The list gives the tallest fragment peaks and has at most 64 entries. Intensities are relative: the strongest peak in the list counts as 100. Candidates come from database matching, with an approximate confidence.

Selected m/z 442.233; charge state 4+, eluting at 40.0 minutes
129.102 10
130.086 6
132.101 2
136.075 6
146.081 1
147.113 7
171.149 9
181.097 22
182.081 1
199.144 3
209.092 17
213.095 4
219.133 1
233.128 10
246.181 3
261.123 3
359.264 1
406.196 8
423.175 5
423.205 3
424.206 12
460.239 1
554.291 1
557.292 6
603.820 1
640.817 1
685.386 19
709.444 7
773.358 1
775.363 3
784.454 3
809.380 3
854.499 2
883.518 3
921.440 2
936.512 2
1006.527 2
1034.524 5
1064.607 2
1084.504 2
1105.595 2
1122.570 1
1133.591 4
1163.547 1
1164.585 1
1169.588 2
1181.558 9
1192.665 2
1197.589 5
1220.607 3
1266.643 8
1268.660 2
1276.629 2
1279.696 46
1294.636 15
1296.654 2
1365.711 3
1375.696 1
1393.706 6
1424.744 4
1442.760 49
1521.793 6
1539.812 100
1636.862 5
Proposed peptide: EPPYSQKRYEEIVK
Confidence: 99%
Elemental formula: C80H124N20O25
Monoisotopic mass: 1764.9046 Da
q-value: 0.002
Matched peaks: 147.113 = y1, 246.181 = y2, 359.264 = y3, 936.512 = y7, 1064.607 = y8, 1192.665 = y9, 1279.696 = y10, 1442.760 = y11, 1539.812 = y12, 1636.862 = y13, 129.102 = y1-H2O, 130.086 = y1-NH3, 1424.744 = y11-H2O, 1521.793 = y12-H2O, 209.092 = b2-H2O, 233.128 = int(PY-CO), 261.123 = int(PY), 136.075 = Y immonium

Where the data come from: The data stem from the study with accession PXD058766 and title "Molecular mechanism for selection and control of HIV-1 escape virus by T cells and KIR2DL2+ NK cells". The study covers Homo sapiens and Human immunodeficiency virus 1. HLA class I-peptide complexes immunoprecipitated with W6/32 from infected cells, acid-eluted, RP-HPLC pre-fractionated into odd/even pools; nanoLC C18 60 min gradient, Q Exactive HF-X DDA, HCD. The sample: strain: CD4.221-C*12:02; material: B lymphoblastoid cells; treatment: HIV-1 NL4-3 infection; genotype: virus wild type; time: 3 days post infection; extract: HLA class I peptides (W6/32 immunoprecipitation); fraction: even fraction pool. These are peptides measured without any protease digest.